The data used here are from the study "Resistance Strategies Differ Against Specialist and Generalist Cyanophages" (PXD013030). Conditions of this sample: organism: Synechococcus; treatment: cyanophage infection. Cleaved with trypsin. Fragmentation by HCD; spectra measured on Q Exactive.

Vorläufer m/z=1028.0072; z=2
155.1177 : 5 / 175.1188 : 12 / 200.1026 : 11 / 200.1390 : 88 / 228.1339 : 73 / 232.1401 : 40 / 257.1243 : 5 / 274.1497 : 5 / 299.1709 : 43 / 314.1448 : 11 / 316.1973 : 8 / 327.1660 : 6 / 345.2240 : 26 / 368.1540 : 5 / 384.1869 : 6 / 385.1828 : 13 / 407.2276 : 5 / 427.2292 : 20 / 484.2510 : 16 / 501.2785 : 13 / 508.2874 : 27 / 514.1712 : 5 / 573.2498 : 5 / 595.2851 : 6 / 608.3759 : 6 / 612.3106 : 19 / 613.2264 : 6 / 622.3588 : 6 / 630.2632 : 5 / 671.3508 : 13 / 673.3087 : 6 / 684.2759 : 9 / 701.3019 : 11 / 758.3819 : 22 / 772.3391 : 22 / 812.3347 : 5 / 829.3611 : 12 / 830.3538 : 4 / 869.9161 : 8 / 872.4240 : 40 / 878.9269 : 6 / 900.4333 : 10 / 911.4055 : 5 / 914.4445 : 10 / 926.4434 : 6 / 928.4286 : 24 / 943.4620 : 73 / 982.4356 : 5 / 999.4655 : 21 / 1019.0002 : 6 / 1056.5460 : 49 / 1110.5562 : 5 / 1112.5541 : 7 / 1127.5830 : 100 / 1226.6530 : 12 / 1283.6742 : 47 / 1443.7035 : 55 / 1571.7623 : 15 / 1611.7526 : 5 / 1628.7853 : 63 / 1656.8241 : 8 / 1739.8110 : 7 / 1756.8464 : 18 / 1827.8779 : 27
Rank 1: (cam)-AVAQGQC(cam)GVALANSYYLGR
Estimated confidence: 0.35
Not ruled out: nothing close
Precursor neutral mass: 2054.000 Da
Peak identities: y1 = 175.1188, internal-AQ = 200.1026, a2 = 200.1390, b2 = 228.1339, y2 = 232.1401, internal-AQG = 257.1243, b3 = 299.1709, internal-QGQ = 314.1448, y3 = 345.2240, internal-AQGQ = 385.1828, b4 = 427.2292, b5 = 484.2510, y4 = 508.2874, b6-NH3 = 595.2851, b6 = 612.3106, y5 = 671.3508, y6 = 758.3819, b7 = 772.3391, b8-NH3 = 812.3347, b8 = 829.3611, y16-H2O++ = 869.9161, y7 = 872.4240, y16++ = 878.9269, a9 = 900.4333, b9-NH3 = 911.4055, y17++ = 914.4445, y8-NH3 = 926.4434, b9 = 928.4286, y8 = 943.4620, b10-NH3 = 982.4356, b10 = 999.4655, parent-H2O++ = 1019.0002, y9 = 1056.5460, y10-NH3 = 1110.5562, b11 = 1112.5541, y10 = 1127.5830, y11 = 1226.6530, y12 = 1283.6742, y13 = 1443.7035, y14 = 1571.7623, y15-NH3 = 1611.7526, y15 = 1628.7853, y16-NH3 = 1739.8110, y16 = 1756.8464, y17 = 1827.8779